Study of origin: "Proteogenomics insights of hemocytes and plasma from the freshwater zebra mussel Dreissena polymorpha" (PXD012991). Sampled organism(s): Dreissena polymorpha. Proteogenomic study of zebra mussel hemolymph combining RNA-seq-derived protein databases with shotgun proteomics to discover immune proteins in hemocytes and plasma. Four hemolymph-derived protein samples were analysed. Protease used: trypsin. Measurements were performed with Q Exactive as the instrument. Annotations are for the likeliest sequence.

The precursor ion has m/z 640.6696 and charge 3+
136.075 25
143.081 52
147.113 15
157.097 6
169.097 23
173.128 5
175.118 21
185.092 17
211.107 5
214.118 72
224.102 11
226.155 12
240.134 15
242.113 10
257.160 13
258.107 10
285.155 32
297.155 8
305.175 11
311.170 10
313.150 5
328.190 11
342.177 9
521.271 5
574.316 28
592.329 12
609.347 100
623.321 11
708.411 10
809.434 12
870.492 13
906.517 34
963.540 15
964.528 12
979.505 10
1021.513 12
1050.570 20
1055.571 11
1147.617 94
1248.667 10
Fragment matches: 175.118 -> y1 +R | 609.347 -> y5 | 305.175 -> y5(2+) | 708.411 -> y6 +V | 906.517 -> y8 +PT | 963.540 -> y9 +G | 1050.570 -> y10 +S | 1147.617 -> y11 +P | 574.316 -> y11(2+) | 1248.667 -> y12 +T | 143.081 -> b2 +AA | 214.118 -> b3 +A | 285.155 -> b4 +A | 592.329 -> y5-NH3 | 257.160 -> a4 | 157.097 -> int. PS-CO | 185.092 -> int. PS | 224.102 -> int. PSG-H2O | 242.113 -> int. PSG
Candidate peptides:
#1 AAAAAGGTTTPSGPTVPSHLR [99%]
Intensity explained: 70%
Cleavages seen: 11 of 20
Measured neutral mass: 1918.987 Da
Stretches of unproven order: A5-T9, P14-T15, P17-L20